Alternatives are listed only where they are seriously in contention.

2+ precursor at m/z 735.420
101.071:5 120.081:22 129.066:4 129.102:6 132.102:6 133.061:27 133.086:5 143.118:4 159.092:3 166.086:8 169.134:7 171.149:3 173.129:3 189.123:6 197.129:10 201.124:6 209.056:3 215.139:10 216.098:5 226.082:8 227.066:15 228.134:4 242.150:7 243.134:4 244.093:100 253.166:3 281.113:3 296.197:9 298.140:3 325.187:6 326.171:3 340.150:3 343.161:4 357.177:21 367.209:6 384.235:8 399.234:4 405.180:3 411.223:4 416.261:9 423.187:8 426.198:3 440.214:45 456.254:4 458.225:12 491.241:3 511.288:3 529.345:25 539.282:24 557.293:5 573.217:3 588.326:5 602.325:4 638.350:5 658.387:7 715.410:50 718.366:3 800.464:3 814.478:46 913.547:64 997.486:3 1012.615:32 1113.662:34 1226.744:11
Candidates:
#1 DQLTVVVGEIRQL - firm
Modifications: none; Calculated monoisotopic mass: 1468.8249 Da; Bond coverage: 10 of 12; Order taken from the database: D1-Q2, R11-Q12
Ion assignments: 101.071 is Q immonium, 132.102 is y1, 173.129 is internal TV-28, 197.129 is internal LT-18, 201.124 is internal TV, 215.139 is internal LT, 216.098 is a2, 226.082 is b2-18, 227.066 is b2-17, 242.150 is y2-18, 243.134 is y2-17, 244.093 is b2, 340.150 is b3-17, 357.177 is b3, 399.234 is y3-17, 416.261 is y3, 440.214 is b4-18, 456.254 is internal GEIR, 458.225 is b4, 529.345 is y4, 539.282 is b5-18, 557.293 is b5, 638.350 is b6-18, 658.387 is y5, 715.410 is y6, 814.478 is y7, 913.547 is y8, 1012.615 is y9, 1113.662 is y10, 1226.744 is y11

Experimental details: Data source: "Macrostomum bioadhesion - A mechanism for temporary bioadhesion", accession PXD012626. The sample comes from Macrostomum lignano. Recorded for this sample: strain: DV1; material: adhesive footprints. Proteolytic enzyme: chymotrypsin. Acquisition details: instrument Q Exactive, fragmentation HCD.